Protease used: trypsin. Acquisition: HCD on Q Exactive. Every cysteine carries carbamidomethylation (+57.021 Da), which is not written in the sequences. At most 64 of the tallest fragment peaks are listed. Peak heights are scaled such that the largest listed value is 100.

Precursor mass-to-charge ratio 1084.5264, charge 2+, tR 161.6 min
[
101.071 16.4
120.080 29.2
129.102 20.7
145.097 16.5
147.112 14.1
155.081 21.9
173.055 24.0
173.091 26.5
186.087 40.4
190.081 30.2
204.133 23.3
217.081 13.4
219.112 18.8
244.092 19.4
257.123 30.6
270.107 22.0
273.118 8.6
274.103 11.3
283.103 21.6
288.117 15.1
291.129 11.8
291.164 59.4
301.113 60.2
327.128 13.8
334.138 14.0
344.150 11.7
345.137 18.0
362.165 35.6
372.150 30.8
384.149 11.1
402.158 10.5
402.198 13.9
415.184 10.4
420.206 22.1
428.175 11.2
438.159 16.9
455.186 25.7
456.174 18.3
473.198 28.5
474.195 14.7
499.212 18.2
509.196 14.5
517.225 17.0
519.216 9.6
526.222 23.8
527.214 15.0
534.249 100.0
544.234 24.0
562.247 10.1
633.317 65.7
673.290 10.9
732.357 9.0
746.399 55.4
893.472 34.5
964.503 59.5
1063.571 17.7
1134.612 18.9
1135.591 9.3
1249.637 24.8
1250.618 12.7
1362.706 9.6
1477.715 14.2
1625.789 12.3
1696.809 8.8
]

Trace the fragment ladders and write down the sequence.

Precursor m/z = 1084.5264, charge = 2+, neutral mass = 2167.038 Da.

Reading from the C-terminal end, the y series starts at water plus a proton (19.018):
y1 147.112: +128.094 = K
y2 204.133: +57.021 = G
y3 291.164: +87.031 = S
y4 420.206: +129.042 = E
y5 534.249: +114.043 = N
y6 633.317: +99.068 = V
y7 746.399: +113.082 = L/I
y8 893.472: +147.073 = F
y9 964.503: +71.031 = A
y10 1063.571: +99.068 = V
y11 1134.612: +71.041 = A
y12 1249.637: +115.025 = D
y13 1362.706: +113.069 = L/I
Gap from the last y ion to MH+: 805.34 = a gap, not read here

b-ion ladder, read starting at the N-terminus, from a single proton (1.007):
b2 173.091: +172.084 = a gap (could be A + T, in either order)
b3 288.117: +115.026 = D
b4 345.137: +57.020 = G
b5 473.198: +128.061 = Q
b6 544.234: +71.036 = A

Given the precursor mass, the b ion at 544.234 and the y ion at 1362.706 break bonds that are 262.11 apart: a gap (could be D + F, or V + Y, in either order)

Together the steps give {172.084}DGQA{262.11}LDAVAFLVNESGK, with each open stretch written as its mass. Any L could be I.

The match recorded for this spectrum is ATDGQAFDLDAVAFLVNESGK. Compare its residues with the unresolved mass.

172.084: AT, 172.085 by calculation
262.11: FD, 262.095 by calculation
The whole peptide comes to 2167.043 Da, against 2167.038 measured.

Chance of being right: 0.99
Peak assignments:
y5	534.25
y6	633.32
int(DGQ)	301.11
y9	964.50
y3	291.16
y7	746.40
int(GQ)	186.09
y8	893.47
int(DGQA)	372.15
int(GQA)	257.12
immonium F	120.08
b5	473.20
b2	173.09
b5-H2O	455.19
y12	1249.64
int(DG)	173.06
b6	544.23
b6-H2O	526.22
y2	204.13
y4	420.21
b3-H2O	270.11
b2-H2O	155.08
y1-H2O	129.10
int(NE)	244.09
y11	1134.61
int(AF)	219.11
b5-NH3	456.17
b4	345.14
y10	1063.57
y5-NH3	517.23
a2	145.10
immonium Q	101.07
b3	288.12
y1	147.11
int(AFD)	334.14
y4-H2O	402.20
b4-H2O	327.13
int(TD)	217.08
int(TDG)	274.10
b7-H2O	673.29
int(TDGQ)	402.16
y13	1362.71